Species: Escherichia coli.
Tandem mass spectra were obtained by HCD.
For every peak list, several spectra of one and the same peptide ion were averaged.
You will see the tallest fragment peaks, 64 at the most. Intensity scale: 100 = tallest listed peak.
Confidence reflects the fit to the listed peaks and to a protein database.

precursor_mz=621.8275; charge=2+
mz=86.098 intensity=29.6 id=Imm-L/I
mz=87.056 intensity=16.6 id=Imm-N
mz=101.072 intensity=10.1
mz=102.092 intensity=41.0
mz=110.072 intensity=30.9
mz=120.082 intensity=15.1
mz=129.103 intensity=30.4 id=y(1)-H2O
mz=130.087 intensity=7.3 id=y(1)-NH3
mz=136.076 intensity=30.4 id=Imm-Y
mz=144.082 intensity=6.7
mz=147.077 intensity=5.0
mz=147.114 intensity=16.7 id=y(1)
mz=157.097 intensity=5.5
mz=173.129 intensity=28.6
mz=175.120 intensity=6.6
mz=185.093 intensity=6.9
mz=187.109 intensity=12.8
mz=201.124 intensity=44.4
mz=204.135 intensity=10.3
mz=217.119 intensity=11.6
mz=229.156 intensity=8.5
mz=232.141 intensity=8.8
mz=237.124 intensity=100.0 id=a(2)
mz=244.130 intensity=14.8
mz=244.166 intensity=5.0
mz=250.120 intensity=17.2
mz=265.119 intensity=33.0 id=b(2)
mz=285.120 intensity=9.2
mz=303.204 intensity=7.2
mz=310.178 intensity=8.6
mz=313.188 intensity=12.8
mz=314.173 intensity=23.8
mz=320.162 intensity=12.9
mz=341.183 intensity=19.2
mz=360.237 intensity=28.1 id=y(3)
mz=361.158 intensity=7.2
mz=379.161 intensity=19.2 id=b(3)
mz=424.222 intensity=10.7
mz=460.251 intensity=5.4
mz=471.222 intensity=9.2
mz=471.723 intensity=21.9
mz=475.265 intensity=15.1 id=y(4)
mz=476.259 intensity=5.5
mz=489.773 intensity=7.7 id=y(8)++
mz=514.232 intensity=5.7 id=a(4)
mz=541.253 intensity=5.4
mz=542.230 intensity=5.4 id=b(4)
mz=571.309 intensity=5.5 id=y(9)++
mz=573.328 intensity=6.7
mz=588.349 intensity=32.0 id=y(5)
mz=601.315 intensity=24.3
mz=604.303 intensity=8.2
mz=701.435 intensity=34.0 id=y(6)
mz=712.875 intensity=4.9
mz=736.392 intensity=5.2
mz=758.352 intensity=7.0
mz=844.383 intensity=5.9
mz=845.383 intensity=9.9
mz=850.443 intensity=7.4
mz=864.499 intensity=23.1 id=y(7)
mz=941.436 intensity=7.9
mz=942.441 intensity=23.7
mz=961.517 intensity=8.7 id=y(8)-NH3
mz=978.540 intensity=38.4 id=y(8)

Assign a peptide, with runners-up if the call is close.
TYNYLLDGRK
Confidence: 0.99

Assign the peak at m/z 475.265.
m/z 475.265: y(4), the last 4 residues (DGRK), charge 1+.